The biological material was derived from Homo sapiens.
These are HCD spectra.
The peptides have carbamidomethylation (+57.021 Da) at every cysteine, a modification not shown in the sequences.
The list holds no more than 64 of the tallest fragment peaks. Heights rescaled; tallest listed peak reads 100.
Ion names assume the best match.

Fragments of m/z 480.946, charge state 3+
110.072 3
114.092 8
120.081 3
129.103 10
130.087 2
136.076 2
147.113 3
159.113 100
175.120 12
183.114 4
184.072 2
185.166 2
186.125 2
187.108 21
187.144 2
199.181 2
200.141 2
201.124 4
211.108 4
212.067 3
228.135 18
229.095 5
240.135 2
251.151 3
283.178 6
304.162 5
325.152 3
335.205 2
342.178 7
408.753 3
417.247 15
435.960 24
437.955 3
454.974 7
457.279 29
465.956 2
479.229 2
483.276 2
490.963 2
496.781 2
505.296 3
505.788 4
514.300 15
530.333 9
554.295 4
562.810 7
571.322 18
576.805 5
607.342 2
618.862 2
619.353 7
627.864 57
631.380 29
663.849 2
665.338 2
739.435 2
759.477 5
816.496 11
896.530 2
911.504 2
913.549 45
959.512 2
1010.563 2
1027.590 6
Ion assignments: {"631.380": "y5", "759.477": "y6", "816.496": "y7", "408.753": "y7^2", "913.549": "y8", "457.279": "y8^2", "1027.590": "y9", "514.300": "y9^2", "571.322": "y10^2", "627.864": "y11^2", "187.108": "b2", "896.530": "y8-NH3", "1010.563": "y9-NH3", "505.296": "y9-H2O^2", "505.788": "y9-NH3^2", "562.810": "y10-NH3^2", "618.862": "y11-H2O^2", "619.353": "y11-NH3^2", "159.113": "a2", "186.125": "GK internal", "200.141": "LN-CO internal", "228.135": "LN internal", "229.095": "NN internal", "283.178": "PGK internal", "342.178": "LNN internal"}
Call: SVLNNPGKRTIIE
Assignment confidence: fairly confident
Mods: none; Chemical formula: C62H109N19O20; Theoretical neutral mass: 1439.8096 Da; Protein match: Voltage-dependent L-type calcium channel subunit beta-3 (CACNB3, P54284); Stretches of unproven order: S1-V2, R9-E13